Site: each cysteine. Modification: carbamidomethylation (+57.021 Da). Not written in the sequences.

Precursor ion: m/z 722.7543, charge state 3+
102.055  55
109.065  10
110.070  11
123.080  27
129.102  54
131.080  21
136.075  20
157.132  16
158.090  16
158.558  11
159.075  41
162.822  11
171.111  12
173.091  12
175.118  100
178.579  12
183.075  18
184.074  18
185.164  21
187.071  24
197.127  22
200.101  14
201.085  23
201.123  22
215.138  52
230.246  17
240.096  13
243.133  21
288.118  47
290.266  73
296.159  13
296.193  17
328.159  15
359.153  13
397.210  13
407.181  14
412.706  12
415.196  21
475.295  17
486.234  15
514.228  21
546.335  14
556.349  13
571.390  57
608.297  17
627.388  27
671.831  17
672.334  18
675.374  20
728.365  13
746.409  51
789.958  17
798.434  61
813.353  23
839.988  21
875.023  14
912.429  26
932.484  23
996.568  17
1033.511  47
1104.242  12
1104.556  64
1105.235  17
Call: TGEALVIELERRLDALVLR
Posterior probability: 0.90
PTMs: none
Chemical formula: C95H168N28O29
Calculated monoisotopic mass: 2165.2532 Da
Bond coverage: 6 of 18
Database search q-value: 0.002
Source protein: Small ribosomal subunit protein uS4 (rpsD, Q9KXP5)
Protein positions: 82-100
Organism: Streptomyces coelicolor
Matched peaks: imm. E 102.055 | a2 131.080 | y1-17 158.090 | b2 159.075 | y1 175.118 | b3 288.118 | b4 359.153 | y9^2+ 556.349 | y5 571.390 | b12-18^2+ 675.374 | y13-17^2+ 789.958 | b14^2+ 798.434 | b18^2+ 996.568

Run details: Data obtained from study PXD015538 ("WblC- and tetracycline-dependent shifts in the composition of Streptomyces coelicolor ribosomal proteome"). Organism(s): Streptomyces coelicolor A3(2). Sample conditions: strain: A3(2); material: 70S ribosome fraction; genotype: wblC deletion mutant; treatment: tetracycline; dose: 0.25 µg/ml; time: 2 h. The digest was prepared with trypsin. The measurements used Q Exactive as the mass spectrometer and HCD for fragmentation.